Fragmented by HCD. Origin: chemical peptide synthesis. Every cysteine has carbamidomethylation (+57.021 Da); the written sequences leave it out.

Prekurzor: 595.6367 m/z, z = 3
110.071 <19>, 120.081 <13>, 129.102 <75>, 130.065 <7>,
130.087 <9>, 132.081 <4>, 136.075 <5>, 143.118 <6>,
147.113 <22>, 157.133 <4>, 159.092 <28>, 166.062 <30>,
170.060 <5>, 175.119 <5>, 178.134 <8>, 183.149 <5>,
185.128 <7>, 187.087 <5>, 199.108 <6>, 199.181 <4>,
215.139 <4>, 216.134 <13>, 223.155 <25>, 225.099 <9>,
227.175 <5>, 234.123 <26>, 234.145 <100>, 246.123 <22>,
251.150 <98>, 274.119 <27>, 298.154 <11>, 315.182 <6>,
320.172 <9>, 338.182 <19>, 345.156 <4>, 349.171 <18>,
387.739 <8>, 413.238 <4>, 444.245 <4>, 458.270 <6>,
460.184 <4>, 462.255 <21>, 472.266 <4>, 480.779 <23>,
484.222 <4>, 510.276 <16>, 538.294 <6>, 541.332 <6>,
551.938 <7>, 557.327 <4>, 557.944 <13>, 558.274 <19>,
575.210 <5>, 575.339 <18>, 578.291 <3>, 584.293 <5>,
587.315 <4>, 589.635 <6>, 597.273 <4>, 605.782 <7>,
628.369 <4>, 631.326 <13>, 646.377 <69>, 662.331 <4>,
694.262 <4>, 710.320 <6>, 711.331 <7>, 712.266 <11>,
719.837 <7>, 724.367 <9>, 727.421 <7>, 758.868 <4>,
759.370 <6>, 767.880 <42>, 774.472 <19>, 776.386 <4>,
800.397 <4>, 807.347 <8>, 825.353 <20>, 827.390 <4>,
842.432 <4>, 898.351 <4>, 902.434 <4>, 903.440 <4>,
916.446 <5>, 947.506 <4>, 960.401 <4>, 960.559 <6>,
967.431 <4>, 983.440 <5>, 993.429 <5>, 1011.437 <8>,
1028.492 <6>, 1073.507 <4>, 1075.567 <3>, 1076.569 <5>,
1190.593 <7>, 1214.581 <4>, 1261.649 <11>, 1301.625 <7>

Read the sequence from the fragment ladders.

The precursor m/z of 595.6367 at charge 3+ translates to a neutral mass of 1783.888 Da.

y ions, from the C-terminus, starting at water plus a proton (19.018):
y1 147.113: +128.095 = K
y2 234.145: +87.032 = S
y3 349.171: +115.026 = D
y4 462.255: +113.084 = L/I
y5 575.339: +113.084 = L/I
y6 646.377: +71.038 = A
y7 774.472: +128.095 = K
y8 960.559: +186.087 = W
y9 1075.567: +115.008 = D
y10 1190.593: +115.026 = D
y11 1261.649: +71.056 = A
The last y ion falls 523.25 short of MH+, which corresponds to a stretch of undetermined residues

The b series goes from the N-terminus, and its starting value is a proton (1.007):
b2 251.150: +250.143 = possibly H + L/I (order not shown)
b3 338.182: +87.032 = S
b(n) 710.320: +372.138 = a stretch of undetermined residues
b(n) 825.353: +115.033 = D
b(n) 1011.437: +186.084 = W

Given the precursor mass, the b ion at 338.182 and the y ion at 1261.649 break bonds that are 186.07 apart: W

Putting the steps together: <250.143>SWADDWKALLDSK. This is not a full sequence. L = Leu or Ile.

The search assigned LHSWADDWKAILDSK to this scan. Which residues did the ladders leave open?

- LH: calculated 250.143, observed 250.143
Total: 1783.889 Da calculated, 1783.888 Da from the precursor.

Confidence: confident
Peaks accounted for:
  234.145 y2
  251.150 b2
  129.102 y1-H2O
  646.377 y6
  767.880 y13++
  159.092 Imm-W
  274.119 SW internal
  223.155 a2
  480.779 y8++
  246.123 SW-CO internal
  147.113 y1
  462.255 y4
  825.353 b7
  774.472 y7
  558.274 y14+++ isotope
  110.071 Imm-H
  338.182 b3
  349.171 y3
  575.339 y5
  557.944 y14+++
  216.134 y2-H2O
  631.326 y11++
  298.154 b5++
  1261.649 y11
  130.087 y1-NH3
  225.099 HS internal
  724.367 y12++
  320.172 b3-H2O
  1011.437 b8
  807.347 b7-H2O
  387.739 y7++
  605.782 b10++
  1190.593 y10
  185.128 AI internal
  315.182 y6-NH3++
  710.320 b6
  960.559 y8
  589.635 parent-H2O+++
  538.294 y9++
  759.370 y13-NH3++
  227.175 IL internal
  993.429 b8-H2O
  983.440 a8
  199.181 IL-CO internal
  413.238 AILD internal
  597.273 b10-NH3++
  157.133 AI-CO internal
  776.386 b13++
  758.868 y13-H2O++
  662.331 b11++
  628.369 y6-H2O
  345.156 SWA internal
  472.266 y8-NH3++
  460.184 SWAD internal
  444.245 y4-H2O
  557.327 y5-H2O
  1075.567 y9